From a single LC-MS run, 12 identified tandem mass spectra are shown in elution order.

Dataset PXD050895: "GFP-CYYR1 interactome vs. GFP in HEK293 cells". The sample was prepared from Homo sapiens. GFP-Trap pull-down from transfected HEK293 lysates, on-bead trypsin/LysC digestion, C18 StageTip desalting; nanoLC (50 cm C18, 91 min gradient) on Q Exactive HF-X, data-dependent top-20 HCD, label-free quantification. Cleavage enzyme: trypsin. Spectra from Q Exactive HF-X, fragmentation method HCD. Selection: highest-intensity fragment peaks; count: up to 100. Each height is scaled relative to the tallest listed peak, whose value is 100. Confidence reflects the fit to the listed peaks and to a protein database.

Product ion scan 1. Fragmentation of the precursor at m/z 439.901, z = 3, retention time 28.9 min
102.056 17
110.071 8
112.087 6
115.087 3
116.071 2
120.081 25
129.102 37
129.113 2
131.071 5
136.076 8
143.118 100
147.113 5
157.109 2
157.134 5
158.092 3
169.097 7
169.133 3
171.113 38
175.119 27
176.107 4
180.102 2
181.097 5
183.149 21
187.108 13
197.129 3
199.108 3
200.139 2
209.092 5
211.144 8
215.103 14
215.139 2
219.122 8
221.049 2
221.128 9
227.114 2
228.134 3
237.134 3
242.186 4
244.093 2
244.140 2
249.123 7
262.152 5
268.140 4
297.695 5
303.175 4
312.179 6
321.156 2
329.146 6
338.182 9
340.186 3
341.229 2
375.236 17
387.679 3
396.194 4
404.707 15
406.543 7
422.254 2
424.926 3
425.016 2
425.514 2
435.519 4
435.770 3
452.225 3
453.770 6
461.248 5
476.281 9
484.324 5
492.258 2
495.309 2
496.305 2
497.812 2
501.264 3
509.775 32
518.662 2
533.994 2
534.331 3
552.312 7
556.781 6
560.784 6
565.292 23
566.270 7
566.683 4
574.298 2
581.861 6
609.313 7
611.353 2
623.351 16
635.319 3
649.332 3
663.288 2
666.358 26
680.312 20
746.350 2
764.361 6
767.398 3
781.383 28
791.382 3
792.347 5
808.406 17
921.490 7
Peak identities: 175.119 = y1 +R, 338.182 = y2 +Y, 452.225 = y3 +N, 566.270 = y4 +N, 680.312 = y5 +N, 808.406 = y6 +K, 404.707 = y6++, 921.490 = y7 +L, 461.248 = y7++, 509.775 = y8++ +P, 340.186 = y8+++, 574.298 = y9++ +E, 171.113 = b2 +GL, 157.109 = y1-H2O, 158.092 = y1-NH3, 321.156 = y2-NH3, 663.288 = y5-NH3, 791.382 = y6-NH3, 396.194 = y6-NH3++, 501.264 = y8-NH3++, 565.292 = y9-H2O++, 143.118 = a2, 183.149 = internal-PL-CO, 211.144 = internal-PL, 242.186 = internal-LK, 102.056 = immonium E, 112.087 = immonium R-NH3, 129.113 = immonium R, 136.076 = immonium Y
Sequence: GLEPLKNNNYR
Confidence: 0.99
Order not shown by the fragments: G1-L2

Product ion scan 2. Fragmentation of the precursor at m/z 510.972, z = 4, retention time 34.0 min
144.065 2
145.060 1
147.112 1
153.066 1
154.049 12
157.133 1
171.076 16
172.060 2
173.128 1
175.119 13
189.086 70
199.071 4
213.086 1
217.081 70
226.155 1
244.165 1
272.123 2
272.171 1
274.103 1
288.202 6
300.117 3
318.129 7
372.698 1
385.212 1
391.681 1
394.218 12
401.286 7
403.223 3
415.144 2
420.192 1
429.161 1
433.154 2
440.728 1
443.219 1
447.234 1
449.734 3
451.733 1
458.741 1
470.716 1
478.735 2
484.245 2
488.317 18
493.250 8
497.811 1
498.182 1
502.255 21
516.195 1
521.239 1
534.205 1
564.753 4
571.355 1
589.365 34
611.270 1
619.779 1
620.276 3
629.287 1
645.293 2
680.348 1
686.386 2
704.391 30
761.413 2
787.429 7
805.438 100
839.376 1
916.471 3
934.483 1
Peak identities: 175.119 = y1 +R, 443.219 = y3 +HM, 645.293 = y5 +CV, 391.681 = y6++ +H, 839.376 = y7 +G, 420.192 = y7++, 470.716 = y8++ +T, 521.239 = y9++ +T, 564.753 = y10++ +S, 619.779 = y11-H2O++, 620.276 = y11-NH3++
Sequence: YGDGGSTFQSTTGHCVHMR
Confidence: 0.90
Order not shown by the fragments: Y1-Q9, C15-V16, H17-M18
Further peaks fit a co-eluting peptide: SETDTSLIR (2+, m/z 511.26): 217.081 = b2, 288.202 = y2, 318.129 = b3, 401.286 = y3, 433.154 = b4, 488.317 = y4, 534.205 = b5, 589.365 = y5, 704.391 = y6, 805.438 = y7, 934.483 = y8

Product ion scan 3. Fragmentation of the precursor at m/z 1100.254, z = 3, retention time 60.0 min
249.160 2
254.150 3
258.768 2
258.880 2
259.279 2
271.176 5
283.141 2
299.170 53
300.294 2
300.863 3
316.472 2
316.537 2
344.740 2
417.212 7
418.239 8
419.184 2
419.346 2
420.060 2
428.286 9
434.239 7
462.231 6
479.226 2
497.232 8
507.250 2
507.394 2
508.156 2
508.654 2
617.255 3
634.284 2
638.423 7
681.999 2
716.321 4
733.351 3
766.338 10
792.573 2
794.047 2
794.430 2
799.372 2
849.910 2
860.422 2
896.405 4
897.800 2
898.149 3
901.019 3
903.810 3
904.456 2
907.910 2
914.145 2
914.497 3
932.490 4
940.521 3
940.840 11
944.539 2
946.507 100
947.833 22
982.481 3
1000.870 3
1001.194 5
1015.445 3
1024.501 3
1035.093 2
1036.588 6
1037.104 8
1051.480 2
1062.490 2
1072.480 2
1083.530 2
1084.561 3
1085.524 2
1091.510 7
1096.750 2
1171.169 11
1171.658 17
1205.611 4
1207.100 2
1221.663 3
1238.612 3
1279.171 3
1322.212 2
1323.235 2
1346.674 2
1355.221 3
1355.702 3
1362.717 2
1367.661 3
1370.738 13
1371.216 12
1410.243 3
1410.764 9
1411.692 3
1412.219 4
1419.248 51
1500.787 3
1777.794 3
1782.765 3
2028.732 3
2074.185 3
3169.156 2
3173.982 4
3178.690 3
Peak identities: 428.286 = y4, 638.423 = y6 +PL, 901.019 = y18++, 944.539 = y19++ +S, 1036.588 = y21++ +AL, 1171.169 = y24++ +PGD, 1221.663 = y25++ +T, 1322.212 = y27++ +SN, 1370.738 = y28++ +P, 1419.248 = y29++ +P, 1500.787 = y30++ +Y, 1000.870 = y30+++, 299.170 = b3 +ANL, 462.231 = b4 +Y, 1411.692 = b14, 1410.243 = y29-H2O++, 1410.764 = y29-NH3++, 271.176 = a3, 434.239 = a4, 497.232 = internal-PPSNT
Sequence: ANLYPPSNTPGDALSPGGGLRPNGQTKPLPALK
Confidence: 0.90
Order not shown by the fragments: A1-L3, S7-N8, P10-D12, A13-L14, P16-K27, P28-L29, P30-K33

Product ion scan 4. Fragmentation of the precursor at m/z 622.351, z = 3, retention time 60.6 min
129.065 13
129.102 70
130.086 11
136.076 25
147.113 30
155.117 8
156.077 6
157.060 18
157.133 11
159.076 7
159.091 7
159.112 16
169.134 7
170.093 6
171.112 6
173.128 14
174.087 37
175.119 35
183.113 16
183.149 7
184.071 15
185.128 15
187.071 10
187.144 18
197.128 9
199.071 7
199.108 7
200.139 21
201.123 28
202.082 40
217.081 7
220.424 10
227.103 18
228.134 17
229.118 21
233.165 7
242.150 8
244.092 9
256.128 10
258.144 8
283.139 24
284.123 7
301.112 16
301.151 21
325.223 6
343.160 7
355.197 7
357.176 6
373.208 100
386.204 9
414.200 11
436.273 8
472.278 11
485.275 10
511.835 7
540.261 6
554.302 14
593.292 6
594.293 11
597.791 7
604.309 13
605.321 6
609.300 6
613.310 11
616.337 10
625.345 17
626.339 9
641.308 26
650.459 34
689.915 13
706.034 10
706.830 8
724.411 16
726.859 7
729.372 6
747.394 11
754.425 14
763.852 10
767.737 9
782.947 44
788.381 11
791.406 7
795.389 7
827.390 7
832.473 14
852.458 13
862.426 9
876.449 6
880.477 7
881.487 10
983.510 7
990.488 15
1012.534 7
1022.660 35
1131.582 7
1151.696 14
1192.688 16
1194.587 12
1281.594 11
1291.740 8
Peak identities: 147.113 = y1 +K, 373.208 = y3 +PE, 472.278 = y4 +V, 1022.660 = y9, 511.835 = y9++, 1151.696 = y10 +E, 689.915 = y12++ +NI, 782.947 = y14++ +GE, 832.473 = y15++ +V, 202.082 = b2 +NS, 301.151 = b3 +V, 129.102 = y1-H2O, 130.086 = y1-NH3, 258.144 = y2-H2O, 355.197 = y3-H2O, 184.071 = b2-H2O, 283.139 = b3-H2O, 284.123 = b3-NH3, 174.087 = a2, 616.337 = prec-H2O+++, 301.112 = internal-GEN, 325.223 = internal-PVK, 357.176 = internal-ENI, 414.200 = internal-GENI, 650.459 = internal-PVKILV
Sequence: NSVGENIEPVKILVPEK
Confidence: 0.99
Order not shown by the fragments: N1-S2, G4-E5, N6-I7, P9-L13, P15-E16

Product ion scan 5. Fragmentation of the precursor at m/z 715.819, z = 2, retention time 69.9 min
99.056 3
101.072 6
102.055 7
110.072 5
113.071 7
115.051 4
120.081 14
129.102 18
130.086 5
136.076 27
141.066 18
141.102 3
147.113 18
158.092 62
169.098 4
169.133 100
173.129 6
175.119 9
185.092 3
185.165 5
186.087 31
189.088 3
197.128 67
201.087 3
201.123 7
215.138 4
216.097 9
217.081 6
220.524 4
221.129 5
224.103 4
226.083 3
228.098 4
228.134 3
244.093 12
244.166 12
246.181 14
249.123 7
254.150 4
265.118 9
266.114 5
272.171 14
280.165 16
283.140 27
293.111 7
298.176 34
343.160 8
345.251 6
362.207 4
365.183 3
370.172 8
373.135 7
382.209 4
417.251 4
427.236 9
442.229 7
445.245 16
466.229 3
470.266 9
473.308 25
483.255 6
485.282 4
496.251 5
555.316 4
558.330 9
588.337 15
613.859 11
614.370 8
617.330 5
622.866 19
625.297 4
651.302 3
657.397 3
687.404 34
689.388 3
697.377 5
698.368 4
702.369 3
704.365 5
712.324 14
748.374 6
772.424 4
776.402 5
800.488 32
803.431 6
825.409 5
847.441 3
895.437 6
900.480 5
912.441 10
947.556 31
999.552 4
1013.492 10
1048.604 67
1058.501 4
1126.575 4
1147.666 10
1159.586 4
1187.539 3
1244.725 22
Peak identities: 147.113 = y1 +K, 244.166 = y2 +P, 470.266 = y4 +PE, 617.330 = y5 +F, 748.374 = y6 +M, 895.437 = y7 +F, 1058.501 = y8 +Y, 1187.539 = y9 +E, 244.093 = b2 +NE, 373.135 = b3 +E, 129.102 = y1-H2O, 130.086 = y1-NH3, 226.083 = b2-H2O, 216.097 = a2, 102.055 = immonium E, 120.081 = immonium F, 136.076 = immonium Y
Sequence: NEEYFMFPEPK
Confidence: 0.90
Order not shown by the fragments: N1-E2, P8-E9
Further peaks fit a co-eluting peptide: YESSALPSGQLTSLSEYASR (3+, m/z 716.01): 175.119 = y1, 293.111 = b2, 496.251 = y4, 625.297 = y5, 651.302 = b6, 712.324 = y6, 825.409 = y7, 912.441 = y8, 1013.492 = y9, 1126.575 = y10

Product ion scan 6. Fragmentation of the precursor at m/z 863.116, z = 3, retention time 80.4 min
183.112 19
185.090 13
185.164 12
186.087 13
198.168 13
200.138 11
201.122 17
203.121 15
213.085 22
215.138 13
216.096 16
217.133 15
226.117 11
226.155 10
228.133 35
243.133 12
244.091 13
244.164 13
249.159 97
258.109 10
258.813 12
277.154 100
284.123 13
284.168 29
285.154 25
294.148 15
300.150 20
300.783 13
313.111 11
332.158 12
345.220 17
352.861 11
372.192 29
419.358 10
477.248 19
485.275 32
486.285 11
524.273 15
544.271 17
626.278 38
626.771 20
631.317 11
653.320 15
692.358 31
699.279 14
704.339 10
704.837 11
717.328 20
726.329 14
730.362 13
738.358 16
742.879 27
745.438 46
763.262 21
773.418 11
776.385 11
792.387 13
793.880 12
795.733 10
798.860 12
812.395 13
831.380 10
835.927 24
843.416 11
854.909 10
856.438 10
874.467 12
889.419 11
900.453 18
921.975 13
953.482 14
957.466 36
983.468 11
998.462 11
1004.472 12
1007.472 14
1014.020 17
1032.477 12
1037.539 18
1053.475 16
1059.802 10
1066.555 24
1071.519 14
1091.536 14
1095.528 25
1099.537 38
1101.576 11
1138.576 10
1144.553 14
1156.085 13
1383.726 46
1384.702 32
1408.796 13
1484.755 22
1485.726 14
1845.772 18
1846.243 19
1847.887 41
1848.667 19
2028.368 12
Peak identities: 284.168 = y2 +HK, 631.317 = y5 +FAE, 1383.726 = y12, 692.358 = y12++, 1484.755 = y13 +T, 742.879 = y13++, 835.927 = y15++ +SV, 900.453 = y16++ +E, 957.466 = y17++ +N, 1014.020 = y18++ +L, 1099.537 = y20++ +GN, 1156.085 = y21++ +I, 277.154 = b2 +LY, 1004.472 = b9, 544.271 = b5-NH3, 249.159 = a2, 284.123 = internal-PAD, 285.154 = internal-IGN, 300.150 = internal-ADL
Sequence: LYIGNLNESVTPADLEKVFAEHK
Confidence: 0.90
Order not shown by the fragments: L1-Y2, G4-N5, P12-V18, F19-E21, H22-K23

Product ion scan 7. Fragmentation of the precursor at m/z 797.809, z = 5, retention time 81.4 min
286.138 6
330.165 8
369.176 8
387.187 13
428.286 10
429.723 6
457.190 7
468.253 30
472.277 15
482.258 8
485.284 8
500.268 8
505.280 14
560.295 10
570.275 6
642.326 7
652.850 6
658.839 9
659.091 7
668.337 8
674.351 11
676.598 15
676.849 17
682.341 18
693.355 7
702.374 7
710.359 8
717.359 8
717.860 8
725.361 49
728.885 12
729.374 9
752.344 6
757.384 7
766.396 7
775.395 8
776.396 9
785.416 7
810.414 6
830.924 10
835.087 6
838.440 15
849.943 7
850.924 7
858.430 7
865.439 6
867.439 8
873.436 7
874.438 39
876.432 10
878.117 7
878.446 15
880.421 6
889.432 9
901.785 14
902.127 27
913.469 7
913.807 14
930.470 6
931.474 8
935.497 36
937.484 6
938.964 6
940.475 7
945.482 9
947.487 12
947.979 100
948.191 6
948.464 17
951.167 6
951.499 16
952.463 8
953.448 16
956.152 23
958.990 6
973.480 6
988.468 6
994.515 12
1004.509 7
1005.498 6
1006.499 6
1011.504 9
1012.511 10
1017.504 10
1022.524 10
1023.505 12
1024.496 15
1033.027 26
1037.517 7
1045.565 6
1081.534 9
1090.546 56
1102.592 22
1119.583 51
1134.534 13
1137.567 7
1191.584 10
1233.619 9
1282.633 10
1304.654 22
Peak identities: 505.280 = y5, 668.337 = y6 +Y, 725.361 = y7 +G, 838.440 = y8 +L, 935.497 = y9 +P, 468.253 = y9++, 1022.524 = y10 +S, 1119.583 = y11 +P, 560.295 = y11++, 1282.633 = y12 +Y, 913.469 = y25+++, 951.167 = y26+++ +I, 428.286 = b4, 674.351 = b6 +DM, 775.395 = b7 +T, 1005.498 = b9 +TE, 1134.534 = b10 +E, 717.359 = b13++ +IDA, 878.117 = b23+++, 901.785 = b24+++ +A, 956.152 = b25+++ +Y, 1017.504 = b27+++ +PS, 1004.509 = y10-H2O, 757.384 = b7-H2O, 858.430 = b8-H2O, 429.723 = b8-H2O++, 988.468 = b9-NH3, 717.860 = b13++ isotope, 878.446 = b23+++ isotope, 902.127 = b24+++ isotope, 913.807 = y25+++ isotope, 951.499 = y26+++ isotope, 1006.499 = b9 isotope
Sequence: SLKVDMTTEEIDALVHREIISHNAYPSPLGYGGFPK
Confidence: 0.90
Order not shown by the fragments: S1-V4, D5-M6, T8-E9, D12-A13, L14-N23, G32-K36

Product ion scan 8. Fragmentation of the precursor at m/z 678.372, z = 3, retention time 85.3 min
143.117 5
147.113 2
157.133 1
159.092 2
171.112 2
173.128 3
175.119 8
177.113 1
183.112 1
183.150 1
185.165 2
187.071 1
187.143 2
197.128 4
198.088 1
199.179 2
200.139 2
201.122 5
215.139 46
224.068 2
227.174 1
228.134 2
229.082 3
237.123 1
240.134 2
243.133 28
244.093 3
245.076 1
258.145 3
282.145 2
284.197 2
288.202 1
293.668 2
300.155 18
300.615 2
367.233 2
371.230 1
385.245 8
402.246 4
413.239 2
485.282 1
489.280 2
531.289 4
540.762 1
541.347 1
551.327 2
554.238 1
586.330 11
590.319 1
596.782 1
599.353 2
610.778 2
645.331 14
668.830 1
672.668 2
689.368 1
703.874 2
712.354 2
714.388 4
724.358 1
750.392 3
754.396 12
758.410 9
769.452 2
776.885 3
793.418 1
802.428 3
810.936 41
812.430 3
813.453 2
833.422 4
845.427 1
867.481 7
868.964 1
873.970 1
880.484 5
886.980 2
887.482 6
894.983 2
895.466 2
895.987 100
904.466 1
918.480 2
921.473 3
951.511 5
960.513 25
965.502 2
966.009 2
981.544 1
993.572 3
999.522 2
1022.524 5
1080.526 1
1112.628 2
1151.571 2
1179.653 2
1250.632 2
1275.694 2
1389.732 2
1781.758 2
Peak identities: 175.119 = y1 +R, 288.202 = y2 +L, 402.246 = y3 +N, 531.289 = y4 +E, 645.331 = y5 +N, 758.410 = y6 +L, 921.473 = y7 +Y, 1022.524 = y8 +T, 1151.571 = y9 +E, 1250.632 = y10 +V, 703.874 = y11++ +R, 754.396 = y12++ +T, 810.936 = y13++ +I, 867.481 = y14++ +I, 895.987 = y15++ +G, 960.513 = y16++ +E, 243.133 = b2 +LE, 300.155 = b3 +G, 413.239 = b4 +I, 1112.628 = b10, 1275.694 = b11 +Y, 802.428 = y13-NH3++, 886.980 = y15-H2O++, 887.482 = y15-NH3++, 951.511 = y16-H2O++, 282.145 = b3-H2O, 993.572 = b9-H2O, 215.139 = a2, 385.245 = a4, 143.117 = internal-GI-CO, 171.112 = internal-GI, 187.071 = internal-EG, 199.179 = internal-II-CO, 200.139 = internal-LN-CO, 227.174 = internal-II, 228.134 = internal-LN, 244.093 = internal-NE, 284.197 = internal-GII
Sequence: LEGIITRVETYLNENLR
Confidence: 0.99
Order not shown by the fragments: none

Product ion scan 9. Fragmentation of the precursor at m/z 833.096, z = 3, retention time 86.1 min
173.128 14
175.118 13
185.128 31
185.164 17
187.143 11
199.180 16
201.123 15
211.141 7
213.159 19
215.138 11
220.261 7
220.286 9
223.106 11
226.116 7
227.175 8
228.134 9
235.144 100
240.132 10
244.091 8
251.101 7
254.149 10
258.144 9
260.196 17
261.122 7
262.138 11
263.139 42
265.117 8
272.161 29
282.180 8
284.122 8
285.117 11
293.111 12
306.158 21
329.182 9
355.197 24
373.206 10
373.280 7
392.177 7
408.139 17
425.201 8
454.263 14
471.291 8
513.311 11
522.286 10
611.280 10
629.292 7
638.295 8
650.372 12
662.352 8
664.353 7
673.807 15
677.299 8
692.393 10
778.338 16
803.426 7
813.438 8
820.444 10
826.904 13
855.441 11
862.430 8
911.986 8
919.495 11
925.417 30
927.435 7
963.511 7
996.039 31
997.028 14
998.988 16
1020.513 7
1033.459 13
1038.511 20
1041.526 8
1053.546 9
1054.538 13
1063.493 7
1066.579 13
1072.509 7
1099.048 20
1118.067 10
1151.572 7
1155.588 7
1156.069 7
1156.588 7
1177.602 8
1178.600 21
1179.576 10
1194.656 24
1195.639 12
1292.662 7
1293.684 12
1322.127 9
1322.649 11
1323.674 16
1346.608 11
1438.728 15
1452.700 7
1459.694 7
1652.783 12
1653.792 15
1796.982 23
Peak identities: 260.196 = y2 +LK, 373.280 = y3 +I, 187.143 = y3++, 650.372 = y5 +NY, 813.438 = y6 +Y, 1041.526 = y8 +NN, 1178.600 = y9 +H, 1438.728 = y11 +FL, 855.441 = y14++ +SAI, 911.986 = y15++ +L, 996.039 = y17++ +PA, 1053.546 = y18++ +D, 1118.067 = y19++ +E, 263.139 = b2 +VY, 392.177 = b3 +E, 803.426 = y13-NH3++, 235.144 = a2, 282.180 = internal-PAL, 284.122 = internal-DPA, 408.139 = internal-YED
Sequence: VYEDPALSAIFLHNNYNYILK
Confidence: 0.99
Order not shown by the fragments: V1-Y2, P5-A6, S8-I10, F11-L12, N17-Y18, L20-K21

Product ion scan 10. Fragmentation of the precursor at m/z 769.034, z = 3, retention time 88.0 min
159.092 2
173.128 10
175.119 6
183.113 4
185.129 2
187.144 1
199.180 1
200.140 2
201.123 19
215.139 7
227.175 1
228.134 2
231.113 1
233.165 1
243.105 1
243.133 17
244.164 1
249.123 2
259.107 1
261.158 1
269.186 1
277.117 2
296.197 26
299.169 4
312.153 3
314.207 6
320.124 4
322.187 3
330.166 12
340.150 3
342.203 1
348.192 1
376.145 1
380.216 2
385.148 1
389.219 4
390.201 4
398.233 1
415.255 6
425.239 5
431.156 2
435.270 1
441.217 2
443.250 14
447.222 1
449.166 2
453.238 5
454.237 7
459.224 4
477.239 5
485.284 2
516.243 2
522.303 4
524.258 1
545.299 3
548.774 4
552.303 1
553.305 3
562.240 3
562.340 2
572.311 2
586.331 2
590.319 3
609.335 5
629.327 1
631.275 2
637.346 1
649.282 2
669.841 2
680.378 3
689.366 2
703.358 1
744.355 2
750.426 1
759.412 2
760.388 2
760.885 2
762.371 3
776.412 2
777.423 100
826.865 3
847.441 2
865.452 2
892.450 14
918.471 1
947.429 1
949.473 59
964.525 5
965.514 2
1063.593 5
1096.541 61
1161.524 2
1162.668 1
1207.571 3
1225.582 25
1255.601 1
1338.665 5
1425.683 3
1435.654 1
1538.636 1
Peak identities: 183.113 = y3++ +FAK, 703.358 = y6 +NHS, 459.224 = y8++ +DV, 1161.524 = y10 +ED, 947.429 = y17++, 185.129 = b2 +LA, 299.169 = b3 +N, 200.140 = y2-H2O, 201.123 = y2-NH3, 348.192 = y3-NH3, 1255.601 = b12-H2O, 159.092 = immonium W
Sequence: LANLAATICSWEDDVNHSFAK
Confidence: 0.90
Order not shown by the fragments: L1-A2, A5-W11, E12-D13, D14-V15, N16-S18, F19-K21
Further peaks fit a co-eluting peptide: LSLEFGDPASSLFR (2+, m/z 769.89): 175.119 = y1, 314.207 = b3, 322.187 = y2, 435.270 = y3, 443.250 = b4, 522.303 = y4, 590.319 = b5, 609.335 = y5, 680.378 = y6, 762.371 = b7, 777.423 = y7, 892.450 = y8, 949.473 = y9, 1096.541 = y10, 1225.582 = y11, 1338.665 = y12

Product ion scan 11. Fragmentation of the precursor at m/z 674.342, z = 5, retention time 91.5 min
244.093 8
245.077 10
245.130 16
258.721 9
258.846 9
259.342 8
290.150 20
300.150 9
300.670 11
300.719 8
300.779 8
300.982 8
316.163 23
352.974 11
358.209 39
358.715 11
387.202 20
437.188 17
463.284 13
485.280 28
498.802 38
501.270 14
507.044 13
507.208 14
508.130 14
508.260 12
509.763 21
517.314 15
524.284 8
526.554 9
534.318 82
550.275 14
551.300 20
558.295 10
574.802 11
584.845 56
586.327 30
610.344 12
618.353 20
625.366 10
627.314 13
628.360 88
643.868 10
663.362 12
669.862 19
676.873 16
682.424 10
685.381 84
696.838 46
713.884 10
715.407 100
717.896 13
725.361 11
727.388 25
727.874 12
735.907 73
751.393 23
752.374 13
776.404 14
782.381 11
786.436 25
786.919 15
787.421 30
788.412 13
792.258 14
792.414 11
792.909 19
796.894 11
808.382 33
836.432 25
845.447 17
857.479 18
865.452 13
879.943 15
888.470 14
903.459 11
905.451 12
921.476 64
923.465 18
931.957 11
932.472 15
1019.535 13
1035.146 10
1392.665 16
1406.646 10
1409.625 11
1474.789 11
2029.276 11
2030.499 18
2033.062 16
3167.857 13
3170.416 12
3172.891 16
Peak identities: 682.424 = y6, 463.284 = y8++ +SR, 498.802 = y9++ +A, 534.318 = y10++ +A, 584.845 = y11++ +T, 628.360 = y12++ +S, 685.381 = y13++ +N, 735.907 = y14++ +T, 888.470 = y17++ +SSM, 931.957 = y18++ +S, 290.150 = b3 +AFA, 437.188 = b4 +M(ox), 550.275 = b5 +I, 663.362 = b6 +I, 574.802 = b10++, 1392.665 = b12 +ED, 696.838 = b12++, 796.894 = b14++ +IS, 676.873 = y13-NH3++, 727.388 = y14-NH3++, 792.414 = y15-H2O++, 792.909 = y15-NH3++, 836.432 = y16-NH3++, 879.943 = y17-NH3++, 923.465 = y18-NH3++, 501.270 = b9-H2O++, 245.077 = internal-ED
Sequence: AFAM(ox)IIDKLEEDISSSMTNSTAASRPPVTLR
Confidence: 0.99
Order not shown by the fragments: A1-A3, D7-E10, E11-D12, S15-M17, S24-R25, P26-R31
Further peaks fit a co-eluting peptide: LPVDYYGIPFAAPTALASR (3+, m/z 674.69): 618.353 = y6, 715.407 = y7, 808.382 = b7, 857.479 = y9, 921.476 = b8

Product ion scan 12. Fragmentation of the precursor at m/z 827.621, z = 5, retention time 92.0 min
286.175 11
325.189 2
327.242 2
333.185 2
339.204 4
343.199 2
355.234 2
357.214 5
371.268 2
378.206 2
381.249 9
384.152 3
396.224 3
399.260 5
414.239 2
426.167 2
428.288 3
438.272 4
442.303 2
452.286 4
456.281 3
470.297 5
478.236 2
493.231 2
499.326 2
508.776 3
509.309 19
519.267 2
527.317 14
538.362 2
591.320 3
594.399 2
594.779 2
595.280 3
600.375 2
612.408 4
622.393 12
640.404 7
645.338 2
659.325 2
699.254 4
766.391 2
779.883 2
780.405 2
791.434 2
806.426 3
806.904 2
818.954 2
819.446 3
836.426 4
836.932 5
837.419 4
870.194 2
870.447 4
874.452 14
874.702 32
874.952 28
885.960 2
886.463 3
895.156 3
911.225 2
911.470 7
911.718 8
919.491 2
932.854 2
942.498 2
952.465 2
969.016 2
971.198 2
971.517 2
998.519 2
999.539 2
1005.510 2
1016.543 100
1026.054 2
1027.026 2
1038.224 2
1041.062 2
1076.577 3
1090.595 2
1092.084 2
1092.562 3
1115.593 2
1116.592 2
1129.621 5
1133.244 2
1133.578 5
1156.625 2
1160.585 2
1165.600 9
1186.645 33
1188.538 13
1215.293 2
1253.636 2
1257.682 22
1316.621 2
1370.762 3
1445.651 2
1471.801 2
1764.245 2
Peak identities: 333.185 = y3 +SAR, 519.267 = y4 +W, 1188.538 = y9, 594.779 = y9++, 1316.621 = y10 +K, 779.883 = y12++ +IE, 836.426 = y13++ +I, 885.960 = y14++ +V, 942.498 = y15++ +L, 1092.084 = y18++ +GEI, 895.156 = y22+++, 932.854 = y23+++ +L, 971.198 = y24+++ +D, 1133.244 = y29+++, 1165.600 = y30+++ +P, 378.206 = b3 +TLY, 493.231 = b4 +D, 836.932 = y13++ isotope, 886.463 = y14++ isotope, 1133.578 = y29+++ isotope
Sequence: TLYDFPGNDAEDLPFKKGEILVIIEKPEEQWWSAR
Confidence: 0.90
Order not shown by the fragments: T1-Y3, G7-E11, P14-K17, G18-I20, I24-E25, P27-W31, S33-R35
Further peaks fit a co-eluting peptide: AITIAGIPQSIIECVK (2+, m/z 828.47): 286.175 = b3, 399.260 = b4, 470.297 = b5, 478.236 = y4, 527.317 = b6, 591.320 = y5, 640.404 = b7, 791.434 = y7, 919.491 = y8, 1016.543 = y9, 1129.621 = y10, 1186.645 = y11, 1257.682 = y12, 1370.762 = y13